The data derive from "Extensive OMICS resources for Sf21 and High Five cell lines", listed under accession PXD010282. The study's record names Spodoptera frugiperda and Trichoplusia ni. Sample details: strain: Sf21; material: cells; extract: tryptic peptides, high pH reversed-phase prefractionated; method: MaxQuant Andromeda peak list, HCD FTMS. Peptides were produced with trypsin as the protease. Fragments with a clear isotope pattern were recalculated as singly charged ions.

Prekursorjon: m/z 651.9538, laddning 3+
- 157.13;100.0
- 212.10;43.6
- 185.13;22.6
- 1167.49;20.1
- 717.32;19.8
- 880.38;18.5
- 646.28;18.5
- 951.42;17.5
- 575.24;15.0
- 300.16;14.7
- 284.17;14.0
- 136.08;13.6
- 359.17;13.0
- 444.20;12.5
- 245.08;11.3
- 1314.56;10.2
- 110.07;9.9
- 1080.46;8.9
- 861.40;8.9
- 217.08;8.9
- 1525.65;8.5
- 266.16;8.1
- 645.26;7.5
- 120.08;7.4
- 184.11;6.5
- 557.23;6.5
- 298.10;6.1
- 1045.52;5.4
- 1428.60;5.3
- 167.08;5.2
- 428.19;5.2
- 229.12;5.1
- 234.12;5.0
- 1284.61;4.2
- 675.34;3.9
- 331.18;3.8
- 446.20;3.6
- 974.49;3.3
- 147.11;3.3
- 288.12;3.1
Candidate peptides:
1. AIDEPNFSEAYAAMC(+57.02)HK [very high]
Modifications: carbamidomethylation on C15
Calculated monoisotopic mass: 1952.8397 Da
Precursor error: -0.1 ppm
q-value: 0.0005
Observed mass: 1952.840 Da
Order not fixed by the main ion series: A1-I2
Fragment ions: 110.07: imm. H, 120.08: imm. F, 136.08: imm. Y, 147.11: y(1), 157.13: a(2), 184.11: internal PN-CO, 185.13: b(2), 212.10: internal PN, 217.08: internal SE, 229.12: internal ID, 245.08: internal DE, 266.16: y(2)-H2O, 284.17: y(2), 288.12: internal SEA, 298.10: internal C(+57.02)H, 300.16: b(3), 359.17: internal PNF, 444.20: y(3), 446.20: internal PNFS, 557.23: y(4)-H2O, 575.24: y(4), 646.28: y(5), 717.32: y(6), 880.38: y(7), 951.42: y(8), 1080.46: y(9), 1167.49: y(10), 1314.56: y(11), 1428.60: y(12), 1525.65: y(13)